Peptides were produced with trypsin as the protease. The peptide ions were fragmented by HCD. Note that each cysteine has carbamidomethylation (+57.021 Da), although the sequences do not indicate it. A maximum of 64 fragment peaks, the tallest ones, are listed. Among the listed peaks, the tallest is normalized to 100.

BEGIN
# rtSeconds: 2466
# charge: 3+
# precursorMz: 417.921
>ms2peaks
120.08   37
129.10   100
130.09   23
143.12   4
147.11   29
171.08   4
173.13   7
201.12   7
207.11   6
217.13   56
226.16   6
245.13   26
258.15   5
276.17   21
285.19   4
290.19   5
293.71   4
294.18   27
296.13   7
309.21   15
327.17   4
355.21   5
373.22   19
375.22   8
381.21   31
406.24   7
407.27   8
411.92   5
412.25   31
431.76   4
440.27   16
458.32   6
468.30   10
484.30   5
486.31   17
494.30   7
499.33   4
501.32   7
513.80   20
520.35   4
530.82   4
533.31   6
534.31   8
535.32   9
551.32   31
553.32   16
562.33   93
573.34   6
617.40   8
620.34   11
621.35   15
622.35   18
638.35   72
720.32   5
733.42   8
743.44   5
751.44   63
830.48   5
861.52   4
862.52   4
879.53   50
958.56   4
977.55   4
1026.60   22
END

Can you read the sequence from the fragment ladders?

With m/z 417.921 and charge 3+, the precursor has a neutral mass of 1250.741 Da.

y-ion ladder, read starting at the C-terminus, from H2O plus a proton (19.018):
y1 147.11: +128.09 = K
y2 294.18: +147.07 = F
y3 381.21: +87.03 = S
y4 494.30: +113.09 = L/I
y5 551.32: +57.02 = G
y6 638.35: +87.03 = S
y7 751.44: +113.09 = L/I
y8 879.53: +128.09 = K
y9 1026.60: +147.07 = F
MH+ minus the last y ion: 225.15 = a gap that could be K + P

The b series is read from the N-terminus and starts from a proton (1.007):
b2 226.16: +225.15 = a gap that could be K + P
b3 373.22: +147.06 = F
b4 501.32: +128.10 = K

Result: <225.15>FKLSGLSFK, incomplete where a mass is shown. Each L may be isoleucine.

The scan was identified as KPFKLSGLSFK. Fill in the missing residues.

The gap of 225.15 is KP, calculated 225.148.
The peptide's calculated mass is 1250.739 Da.

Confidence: 99%
Peak labels:
120.08,imm F
129.10,y1-H2O
130.09,y1-NH3
147.11,y1
173.13,int LS-CO
201.12,int LS
217.13,int PF-CO
226.16,b2
245.13,int PF
258.15,int LSG
276.17,y2-H2O
294.18,y2
355.21,b3-H2O
373.22,b3
375.22,y10 3+
381.21,y3
411.92,prec-H2O 3+
412.25,prec-NH3 3+
431.76,y8-NH3 2+
440.27,y8 2+
484.30,b4-NH3
486.31,int PFKL
494.30,y4
501.32,b4
513.80,y9 2+
533.31,y5-H2O
551.32,y5
553.32,b10 2+
562.33,y10 2+
573.34,int PFKLS
620.34,y6-H2O
638.35,y6
733.42,y7-H2O
751.44,y7
861.52,y8-H2O
862.52,y8-H2O M+1
879.53,y8
1026.60,y9